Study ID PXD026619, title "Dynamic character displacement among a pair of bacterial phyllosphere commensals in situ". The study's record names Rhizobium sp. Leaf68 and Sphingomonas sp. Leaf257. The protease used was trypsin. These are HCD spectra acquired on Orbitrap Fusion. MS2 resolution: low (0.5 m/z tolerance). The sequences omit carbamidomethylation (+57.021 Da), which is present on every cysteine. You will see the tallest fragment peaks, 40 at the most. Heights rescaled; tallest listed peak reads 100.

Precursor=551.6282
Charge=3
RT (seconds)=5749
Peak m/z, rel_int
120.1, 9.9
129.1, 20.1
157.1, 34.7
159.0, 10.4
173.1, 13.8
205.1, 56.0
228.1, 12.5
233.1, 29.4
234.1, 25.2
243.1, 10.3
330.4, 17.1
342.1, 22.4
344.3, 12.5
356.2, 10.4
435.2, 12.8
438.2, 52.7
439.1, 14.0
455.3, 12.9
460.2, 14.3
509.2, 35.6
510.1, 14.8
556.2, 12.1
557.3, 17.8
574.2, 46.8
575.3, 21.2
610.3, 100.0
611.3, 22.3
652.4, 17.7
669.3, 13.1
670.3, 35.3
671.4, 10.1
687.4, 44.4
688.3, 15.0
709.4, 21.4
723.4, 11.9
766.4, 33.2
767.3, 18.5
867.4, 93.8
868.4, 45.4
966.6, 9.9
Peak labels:
m/z 234.1: y2 +SK
m/z 438.2: y4 +GF
m/z 509.2: y5 +A
m/z 610.3: y6 +T
m/z 709.4: y7 +V
m/z 766.4: y8 +G
m/z 867.4: y9 +T
m/z 966.6: y10 +V
m/z 233.1: b2 +TM
m/z 460.2: b4 +VQ
m/z 574.2: b5 +N
m/z 687.4: b6 +L
m/z 344.3: b6²⁺
m/z 129.1: y1-H2O
m/z 652.4: y13-H2O²⁺
m/z 556.2: b5-H2O
m/z 557.3: b5-NH3
m/z 669.3: b6-H2O
m/z 670.3: b6-NH3
m/z 435.2: b8-H2O²⁺
m/z 205.1: a2
m/z 120.1: F immonium
m/z 439.1: y4 M+1
m/z 510.1: y5 M+1
m/z 575.3: b5 M+1
m/z 611.3: y6 M+1
m/z 671.4: b6-NH3 M+1
m/z 688.3: b6 M+1
m/z 767.3: y8 M+1
m/z 868.4: y9 M+1
Peptide: TMVQNLVTGVTAGFSK - confident, 99%
Modified residues: none | Calculated mass: 1651.8603 Da | Error: +1.5 ppm | Explained intensity: 85% | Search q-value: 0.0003 | Protein: Large ribosomal subunit protein uL6 (rplF, A0A147ITQ4) | Residues: 70-85 | Precursor neutral mass: 1651.863 Da | Stretches of unproven order: T1-M2, V3-Q4, G13-F14, S15-K16